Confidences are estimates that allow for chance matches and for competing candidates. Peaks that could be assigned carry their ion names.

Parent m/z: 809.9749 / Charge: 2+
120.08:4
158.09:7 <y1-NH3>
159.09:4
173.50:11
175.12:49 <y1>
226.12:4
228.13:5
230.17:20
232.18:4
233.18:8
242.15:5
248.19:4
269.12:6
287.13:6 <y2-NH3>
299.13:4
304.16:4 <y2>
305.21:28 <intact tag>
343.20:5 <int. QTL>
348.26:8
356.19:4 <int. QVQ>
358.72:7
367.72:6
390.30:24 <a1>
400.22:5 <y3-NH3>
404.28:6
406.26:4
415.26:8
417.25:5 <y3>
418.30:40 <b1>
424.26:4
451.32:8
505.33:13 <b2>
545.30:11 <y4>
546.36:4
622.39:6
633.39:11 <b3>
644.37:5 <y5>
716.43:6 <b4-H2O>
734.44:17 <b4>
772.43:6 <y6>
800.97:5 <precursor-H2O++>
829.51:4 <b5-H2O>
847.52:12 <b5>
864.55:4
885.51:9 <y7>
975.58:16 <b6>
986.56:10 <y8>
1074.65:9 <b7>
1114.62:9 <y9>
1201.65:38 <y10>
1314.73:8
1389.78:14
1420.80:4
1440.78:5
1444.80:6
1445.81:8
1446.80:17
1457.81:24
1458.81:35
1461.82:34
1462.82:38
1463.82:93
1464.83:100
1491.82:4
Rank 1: [TMTpro]-LSQTLQVQLER (confidence 99%)
Modifications: a TMTpro tag on the N-terminus; Error: -1.4 ppm; Cleavages seen: 10 of 10; From protein: Rab GTPase-binding effector protein 1 (Rabep1, O35550); Organism: Rattus norvegicus

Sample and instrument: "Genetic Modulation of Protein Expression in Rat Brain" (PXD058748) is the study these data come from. Source species: Rattus norvegicus. Sample details: material: whole brain. The enzyme used for digestion was trypsin. The spectra come from Orbitrap Fusion, and fragmentation was by HCD.